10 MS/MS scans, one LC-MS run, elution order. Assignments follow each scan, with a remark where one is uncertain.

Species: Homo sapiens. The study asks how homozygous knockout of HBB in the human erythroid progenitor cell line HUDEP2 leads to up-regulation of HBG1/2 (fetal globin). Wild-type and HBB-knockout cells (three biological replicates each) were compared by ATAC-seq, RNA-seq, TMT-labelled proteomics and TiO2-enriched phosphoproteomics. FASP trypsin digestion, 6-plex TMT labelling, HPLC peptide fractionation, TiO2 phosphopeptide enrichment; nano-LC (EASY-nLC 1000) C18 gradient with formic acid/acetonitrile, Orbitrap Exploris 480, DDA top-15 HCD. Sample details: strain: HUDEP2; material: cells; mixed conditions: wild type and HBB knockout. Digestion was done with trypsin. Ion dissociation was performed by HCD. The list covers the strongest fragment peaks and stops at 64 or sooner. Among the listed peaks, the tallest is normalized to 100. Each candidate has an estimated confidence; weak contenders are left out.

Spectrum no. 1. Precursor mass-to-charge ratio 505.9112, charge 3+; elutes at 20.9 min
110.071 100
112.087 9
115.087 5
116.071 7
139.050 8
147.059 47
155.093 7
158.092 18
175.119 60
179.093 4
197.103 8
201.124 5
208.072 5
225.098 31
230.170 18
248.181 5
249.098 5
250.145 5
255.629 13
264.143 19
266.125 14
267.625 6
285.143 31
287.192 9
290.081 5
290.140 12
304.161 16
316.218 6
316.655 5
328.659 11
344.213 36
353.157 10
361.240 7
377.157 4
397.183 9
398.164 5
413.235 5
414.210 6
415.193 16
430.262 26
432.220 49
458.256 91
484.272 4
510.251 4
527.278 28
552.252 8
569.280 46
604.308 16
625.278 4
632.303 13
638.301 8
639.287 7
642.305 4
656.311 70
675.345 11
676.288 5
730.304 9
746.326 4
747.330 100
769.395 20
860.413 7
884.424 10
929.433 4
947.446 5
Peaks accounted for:
- 175.119: y1
- 304.161: y2
- 432.220: y3
- 569.280: y4
- 285.143: y4^2
- 656.311: y5
- 328.659: y5^2
- 769.395: y6
- 884.424: y7
- 287.192: b1
- 344.213: b2
- 458.256: b3
- 632.303: b4
- 747.330: b5
- 860.413: b6
- 947.446: b7
- 158.092: y1-NH3
- 414.210: y3-H2O
- 415.193: y3-NH3
- 552.252: y4-NH3
- 638.301: y5-H2O
- 639.287: y5-NH3
- 730.304: b5-NH3
- 929.433: b7-H2O
- 316.218: a2
- 430.262: a3
- 604.308: a4
- 197.103: int. SH-CO
- 201.124: int. LS
- 225.098: int. SH
- 266.125: int. HQ
- 290.081: int. C[+71.0371]D
- 353.157: int. SHQ
- 110.071: H immonium
- 112.087: R-NH3 immonium
- 230.170: intact tag
Best match: [+229.1629]-GGNC[+71.0371]DLSHQER (highly likely, 90%)

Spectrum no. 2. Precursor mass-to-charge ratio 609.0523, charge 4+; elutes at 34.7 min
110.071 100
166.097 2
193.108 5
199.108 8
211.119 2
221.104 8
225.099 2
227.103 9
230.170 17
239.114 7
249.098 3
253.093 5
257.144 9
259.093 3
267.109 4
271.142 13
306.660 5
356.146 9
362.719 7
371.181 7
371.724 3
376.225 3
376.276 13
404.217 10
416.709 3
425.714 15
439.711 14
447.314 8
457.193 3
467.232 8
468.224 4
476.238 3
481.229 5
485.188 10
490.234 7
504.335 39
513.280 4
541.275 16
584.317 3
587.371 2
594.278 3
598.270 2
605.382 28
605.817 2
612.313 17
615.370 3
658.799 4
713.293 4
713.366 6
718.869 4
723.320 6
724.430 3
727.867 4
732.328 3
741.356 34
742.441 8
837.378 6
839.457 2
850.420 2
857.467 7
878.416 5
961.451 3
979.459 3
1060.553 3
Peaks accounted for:
- 376.276: y1
- 447.314: y2
- 504.335: y3
- 605.382: y4
- 742.441: y5
- 371.724: y5^2
- 857.467: y6
- 727.867: y11^2
- 404.217: b1
- 541.275: b2
- 271.142: b2^2
- 612.313: b3
- 306.660: b3^2
- 741.356: b4
- 371.181: b4^2
- 878.416: b5
- 439.711: b5^2
- 979.459: b6
- 490.234: b6^2
- 732.328: b10^2
- 587.371: y4-H2O
- 724.430: y5-H2O
- 362.719: y5-H2O^2
- 839.457: y6-H2O
- 605.817: y9-H2O^2
- 718.869: y11-H2O^2
- 961.451: b6-H2O
- 481.229: b6-H2O^2
- 594.278: b8-H2O^2
- 658.799: b9-H2O^2
- 723.320: b10-H2O^2
- 837.378: b12-H2O^2
- 376.225: a1
- 513.280: a2
- 584.317: a3
- 713.366: a4
- 850.420: a5
- 199.108: int. TP
- 211.119: int. HT-CO
- 221.104: int. HT-H2O
- 225.099: int. DH-CO
- 227.103: int. PE
- 239.114: int. HT
- 249.098: int. EH-H2O
- 253.093: int. DH
- 259.093: int. EE
- 267.109: int. EH
- 356.146: int. PEE
- 457.193: int. TPEE
- 485.188: int. PEEE
- 598.270: int. PEEEI
- 110.071: H immonium
- 230.170: intact tag
Best match: [+229.1629]-C[+71.0371]HAEHTPEEEIDHTGAK[+229.1629] (highly likely, 90%)

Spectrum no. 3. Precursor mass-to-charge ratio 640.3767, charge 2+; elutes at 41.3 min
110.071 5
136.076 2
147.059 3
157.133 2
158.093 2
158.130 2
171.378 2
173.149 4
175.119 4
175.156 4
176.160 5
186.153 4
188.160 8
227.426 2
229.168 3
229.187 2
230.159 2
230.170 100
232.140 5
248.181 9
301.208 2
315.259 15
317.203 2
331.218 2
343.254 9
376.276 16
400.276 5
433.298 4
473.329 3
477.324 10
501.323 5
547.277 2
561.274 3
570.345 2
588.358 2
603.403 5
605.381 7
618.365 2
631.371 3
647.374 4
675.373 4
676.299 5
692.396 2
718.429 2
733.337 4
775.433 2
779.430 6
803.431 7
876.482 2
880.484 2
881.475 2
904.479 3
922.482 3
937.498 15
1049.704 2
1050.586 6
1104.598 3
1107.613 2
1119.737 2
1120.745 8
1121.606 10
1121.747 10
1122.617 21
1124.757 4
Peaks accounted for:
- 376.276: y1
- 477.324: y2
- 605.381: y3
- 779.430: y4
- 880.484: y5
- 937.498: y6
- 343.254: b1
- 400.276: b2
- 501.323: b3
- 675.373: b4
- 803.431: b5
- 904.479: b6
- 588.358: y3-NH3
- 315.259: a1
- 473.329: a3
- 647.374: a4
- 775.433: a5
- 876.482: a6
- 631.371: prec-H2O^2
- 230.170: intact tag
Best match: [+229.1629]-IGTC[+71.0371]QTK[+229.1629] (more likely than not, 80%); else [+229.1629]-LGTC[+71.0371]QTK[+229.1629] (less likely, 10%)
Mass alone cannot separate the I and L versions.
Likely also present: (tmt)-SEDDGIGK(tmt)/2 at m/z 639.85, with y2 433.298, b3 561.274, y4 603.403, b4 676.299, y5 718.429

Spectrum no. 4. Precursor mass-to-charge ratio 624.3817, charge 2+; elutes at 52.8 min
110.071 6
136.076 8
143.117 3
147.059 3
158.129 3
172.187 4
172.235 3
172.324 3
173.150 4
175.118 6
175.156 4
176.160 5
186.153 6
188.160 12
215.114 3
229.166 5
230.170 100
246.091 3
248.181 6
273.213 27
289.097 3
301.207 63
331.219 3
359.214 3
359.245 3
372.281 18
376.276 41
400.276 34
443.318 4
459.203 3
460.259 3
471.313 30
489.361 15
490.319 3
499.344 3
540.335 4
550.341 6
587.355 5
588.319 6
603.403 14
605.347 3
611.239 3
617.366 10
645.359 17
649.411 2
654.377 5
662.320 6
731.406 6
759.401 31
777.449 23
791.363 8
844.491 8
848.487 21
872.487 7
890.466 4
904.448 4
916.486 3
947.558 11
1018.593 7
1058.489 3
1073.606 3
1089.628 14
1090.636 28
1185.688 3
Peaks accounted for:
- 376.276: y1
- 489.361: y2
- 603.403: y3
- 777.449: y4
- 848.487: y5
- 947.558: y6
- 301.207: b1
- 400.276: b2
- 471.313: b3
- 645.359: b4
- 759.401: b5
- 872.487: b6
- 359.245: y1-NH3
- 273.213: a1
- 372.281: a2
- 443.318: a3
- 617.366: a4
- 731.406: a5
- 844.491: a6
- 246.091: int. AC[+71.0371]
- 289.097: int. C[+71.0371]N
- 459.203: int. VAC[+71.0371]N
- 230.170: intact tag
Best match: [+229.1629]-AVAC[+71.0371]NIK[+229.1629] (highly likely, 90%)

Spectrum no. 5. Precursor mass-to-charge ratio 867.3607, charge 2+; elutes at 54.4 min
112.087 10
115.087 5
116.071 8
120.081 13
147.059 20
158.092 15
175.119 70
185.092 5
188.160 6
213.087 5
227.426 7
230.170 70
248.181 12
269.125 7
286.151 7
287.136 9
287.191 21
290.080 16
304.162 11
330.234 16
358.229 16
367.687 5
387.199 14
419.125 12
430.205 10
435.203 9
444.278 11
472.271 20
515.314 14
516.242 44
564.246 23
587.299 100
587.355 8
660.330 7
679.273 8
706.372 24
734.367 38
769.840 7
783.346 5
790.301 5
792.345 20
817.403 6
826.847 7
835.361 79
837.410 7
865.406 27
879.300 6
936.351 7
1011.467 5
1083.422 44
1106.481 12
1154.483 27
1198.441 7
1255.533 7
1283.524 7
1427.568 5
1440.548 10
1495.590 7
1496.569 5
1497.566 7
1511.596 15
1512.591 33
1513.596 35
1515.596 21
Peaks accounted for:
- 175.119: y1
- 304.162: y2
- 435.203: y3
- 564.246: y4
- 679.273: y5
- 287.191: b1
- 358.229: b2
- 472.271: b3
- 587.299: b4
- 734.367: b5
- 158.092: y1-NH3
- 286.151: y2-H2O
- 287.136: y2-NH3
- 936.351: y7-CH4SO
- 1083.422: y8-CH4SO
- 817.403: b6-CH4SO
- 1106.481: b8-CH4SO
- 330.234: a2
- 444.278: a3
- 706.372: a5
- 835.361: prec-CH4SO^2
- 419.125: int. C[+71.0371]DE
- 112.087: R-NH3 immonium
- 120.081: F immonium
- 230.170: intact tag
Best match: [+229.1629]-GANDFM[+15.9949]C[+71.0371]DEMER (more likely than not, 75%); else [+229.1629]-GANDFMC[+71.0371]DEM[+15.9949]ER (less likely, 15%)
Too few site-determining ions to place the modification firmly.

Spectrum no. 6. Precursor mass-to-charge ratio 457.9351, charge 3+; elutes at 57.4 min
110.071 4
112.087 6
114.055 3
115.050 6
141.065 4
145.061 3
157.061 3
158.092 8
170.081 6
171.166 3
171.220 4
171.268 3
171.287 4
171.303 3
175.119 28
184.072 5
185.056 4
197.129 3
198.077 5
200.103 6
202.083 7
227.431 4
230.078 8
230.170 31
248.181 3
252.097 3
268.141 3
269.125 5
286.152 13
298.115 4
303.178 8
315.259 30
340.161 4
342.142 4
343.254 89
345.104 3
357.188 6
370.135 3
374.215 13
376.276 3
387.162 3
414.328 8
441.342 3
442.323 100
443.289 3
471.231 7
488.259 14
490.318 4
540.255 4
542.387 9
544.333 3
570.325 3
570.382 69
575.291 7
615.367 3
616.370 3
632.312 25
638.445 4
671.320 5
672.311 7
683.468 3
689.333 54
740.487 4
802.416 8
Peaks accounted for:
- 175.119: y1
- 303.178: y2
- 374.215: y3
- 488.259: y4
- 575.291: y5
- 632.312: y6
- 689.333: y7
- 802.416: y8
- 268.141: y8^3
- 343.254: b1
- 442.323: b2
- 570.382: b3
- 683.468: b4
- 740.487: b5
- 158.092: y1-NH3
- 286.152: y2-NH3
- 357.188: y3-NH3
- 471.231: y4-NH3
- 671.320: y7-H2O
- 672.311: y7-NH3
- 315.259: a1
- 414.328: a2
- 542.387: a3
- 115.050: int. GG
- 145.061: int. GS
- 184.072: int. SN-H2O
- 200.103: int. AQ
- 202.083: int. SN
- 112.087: R-NH3 immonium
- 230.170: intact tag
Best match: (tmt)-IVQLGGSNAQR (almost certain, 99%)
Molecular formula: C55[13C]4H103N18[15N]O18
Monoisotopic mass: 1370.7833 Da
Cleavages seen: 10 of 10
Stretches of unproven order: none

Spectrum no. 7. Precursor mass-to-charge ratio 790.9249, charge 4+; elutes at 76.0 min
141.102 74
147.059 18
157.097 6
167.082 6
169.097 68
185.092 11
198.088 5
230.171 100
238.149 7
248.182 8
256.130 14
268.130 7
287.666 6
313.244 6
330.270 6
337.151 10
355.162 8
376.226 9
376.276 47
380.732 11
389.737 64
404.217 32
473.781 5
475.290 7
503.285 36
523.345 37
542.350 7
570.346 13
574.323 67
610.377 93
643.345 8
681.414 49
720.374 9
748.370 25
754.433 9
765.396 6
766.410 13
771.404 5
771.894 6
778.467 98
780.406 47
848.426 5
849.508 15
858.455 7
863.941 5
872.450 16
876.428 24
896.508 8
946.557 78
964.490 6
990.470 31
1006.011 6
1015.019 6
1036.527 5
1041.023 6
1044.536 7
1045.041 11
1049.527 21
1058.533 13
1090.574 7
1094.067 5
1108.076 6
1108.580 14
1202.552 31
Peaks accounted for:
- 376.276: y1
- 523.345: y2
- 610.377: y3
- 681.414: y4
- 778.467: y5
- 389.737: y5^2
- 849.508: y6
- 946.557: y7
- 473.781: y7^2
- 404.217: b1
- 503.285: b2
- 574.323: b3
- 748.370: b4
- 876.428: b5
- 990.470: b6
- 1202.552: b8
- 780.406: b9^2
- 872.450: b11^2
- 964.490: b13^2
- 1015.019: b14^2
- 1058.533: b15^2
- 1108.076: b16^2
- 380.732: y5-H2O^2
- 771.404: b9-H2O^2
- 771.894: b9-NH3^2
- 863.941: b11-NH3^2
- 1006.011: b14-H2O^2
- 1049.527: b15-H2O^2
- 376.226: a1
- 475.290: a2
- 720.374: a4
- 141.102: int. PA-CO
- 157.097: int. PS-CO
- 167.082: int. PS-H2O
- 169.097: int. PA
- 185.092: int. PS
- 256.130: int. PAS
- 542.350: int. K[+229.1629]PS
- 570.346: int. PDK[+229.1629]
- 754.433: int. PDK[+229.1629]PS
- 230.171: intact tag
- 1108.580: b16^2 iso1
Best match: [+229.1629]-C[+71.0371]VAC[+71.0371]QNPDK[+229.1629]PSPSTSVPAPASFK[+229.1629] (highly likely, 90%)

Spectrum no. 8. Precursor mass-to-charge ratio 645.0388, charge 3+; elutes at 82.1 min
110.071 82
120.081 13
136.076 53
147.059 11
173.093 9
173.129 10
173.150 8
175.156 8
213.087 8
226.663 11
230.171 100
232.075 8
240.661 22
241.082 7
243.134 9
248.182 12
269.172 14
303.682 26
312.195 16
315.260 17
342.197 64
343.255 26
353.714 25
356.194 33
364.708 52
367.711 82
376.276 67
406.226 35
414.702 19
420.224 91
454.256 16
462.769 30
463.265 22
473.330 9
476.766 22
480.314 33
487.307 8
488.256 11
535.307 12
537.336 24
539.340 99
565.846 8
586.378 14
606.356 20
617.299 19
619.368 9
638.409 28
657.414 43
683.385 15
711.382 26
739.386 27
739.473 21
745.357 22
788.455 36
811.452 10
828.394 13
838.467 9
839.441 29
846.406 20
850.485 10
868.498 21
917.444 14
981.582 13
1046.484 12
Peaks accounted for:
- 376.276: y1
- 539.340: y2
- 638.409: y3
- 868.498: y5
- 981.582: y6
- 343.255: b1
- 480.314: b2
- 240.661: b2^2
- 537.336: b3
- 269.172: b3^2
- 711.382: b4
- 356.194: b4^2
- 839.441: b5
- 420.224: b5^2
- 476.766: b6^2
- 850.485: y5-H2O
- 315.260: a1
- 683.385: a4
- 232.075: int. GC[+71.0371]
- 243.134: int. LE
- 110.071: H immonium
- 136.076: Y immonium
- 230.171: intact tag
Best match: [+229.1629]-IHGC[+71.0371]QILETVYK[+229.1629] (highly likely, 90%)

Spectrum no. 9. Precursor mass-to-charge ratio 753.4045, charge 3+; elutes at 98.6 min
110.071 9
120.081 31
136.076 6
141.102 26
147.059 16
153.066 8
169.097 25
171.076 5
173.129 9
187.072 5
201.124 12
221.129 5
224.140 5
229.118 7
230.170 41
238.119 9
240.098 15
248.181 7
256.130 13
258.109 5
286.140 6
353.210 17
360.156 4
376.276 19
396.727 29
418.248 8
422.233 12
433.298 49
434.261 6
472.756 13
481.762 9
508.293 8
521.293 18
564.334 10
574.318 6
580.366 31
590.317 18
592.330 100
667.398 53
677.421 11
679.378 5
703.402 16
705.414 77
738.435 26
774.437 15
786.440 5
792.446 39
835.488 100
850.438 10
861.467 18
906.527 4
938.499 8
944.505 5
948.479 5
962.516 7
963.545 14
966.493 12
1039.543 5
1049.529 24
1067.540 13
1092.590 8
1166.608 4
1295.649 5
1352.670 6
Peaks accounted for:
- 376.276: y1
- 433.298: y2
- 580.366: y3
- 667.398: y4
- 738.435: y5
- 835.488: y6
- 418.248: y6^2
- 906.527: y7
- 963.545: y8
- 1092.590: y9
- 434.261: b2
- 521.293: b3
- 592.330: b4
- 705.414: b5
- 792.446: b6
- 966.493: b7
- 1067.540: b8
- 1166.608: b9
- 1295.649: b10
- 1352.670: b11
- 574.318: b4-H2O
- 774.437: b6-H2O
- 948.479: b7-H2O
- 1049.529: b8-H2O
- 564.334: a4
- 677.421: a5
- 938.499: a7
- 1039.543: a8
- 141.102: int. AP-CO
- 169.097: int. AP
- 173.129: int. IS-CO
- 187.072: int. EG
- 201.124: int. IS
- 229.118: int. VE
- 238.119: int. PAS-H2O
- 240.098: int. EGA-H2O
- 256.130: int. PAS
- 258.109: int. EGA
- 286.140: int. VEG
- 120.081: F immonium
- 230.170: intact tag
Best match: [+229.1629]-GFSAISC[+71.0371]TVEGAPASFGK[+229.1629] (highly likely, 90%)

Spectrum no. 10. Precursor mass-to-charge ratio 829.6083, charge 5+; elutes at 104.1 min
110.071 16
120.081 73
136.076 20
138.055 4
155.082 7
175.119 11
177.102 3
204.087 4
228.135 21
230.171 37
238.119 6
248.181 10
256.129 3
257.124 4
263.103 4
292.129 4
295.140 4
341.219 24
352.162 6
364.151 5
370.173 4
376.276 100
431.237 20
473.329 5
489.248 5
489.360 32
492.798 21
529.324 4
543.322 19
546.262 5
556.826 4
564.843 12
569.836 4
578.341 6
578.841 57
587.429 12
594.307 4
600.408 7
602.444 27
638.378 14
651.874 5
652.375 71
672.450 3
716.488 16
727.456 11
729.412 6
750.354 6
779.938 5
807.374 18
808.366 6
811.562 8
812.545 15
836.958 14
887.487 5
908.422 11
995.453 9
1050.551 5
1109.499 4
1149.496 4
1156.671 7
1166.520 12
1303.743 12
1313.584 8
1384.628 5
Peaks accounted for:
- 175.119: y1
- 431.237: y4
- 546.262: y5
- 750.354: y7
- 807.374: y8
- 908.422: y9
- 995.453: y10
- 1109.499: y11
- 1166.520: y12
- 1313.584: y13
- 1384.628: y14
- 587.429: b1
- 812.545: b4
- 492.798: b6^2
- 543.322: b7^2
- 1156.671: b8
- 578.841: b8^2
- 1303.743: b9
- 652.375: b9^2
- 729.412: b11^2
- 779.938: b12^2
- 836.958: b14^2
- 1149.496: y12-NH3
- 569.836: b8-H2O^2
- 155.082: int. PG
- 238.119: int. PGT-H2O
- 256.129: int. PGT
- 257.124: int. QQ
- 263.103: int. FD
- 292.129: int. YQ
- 364.151: int. TFD
- 370.173: int. PGTGG
- 120.081: F immonium
- 136.076: Y immonium
- 230.171: intact tag
Best match: (tmt)-K(tmt)PGAGDTAFPGTGGFSATFDYQQAFGNSTGGFDGQAR (highly likely, 90%)
Molecular formula: C178[13C]8H269N47[15N]2O59
Monoisotopic mass: 4142.9764 Da
Cleavages seen: 20 of 36
Stretches of unproven order: P2-A4, G5-D6, P10-G11, F15-Q23, G31-F32, G34-A36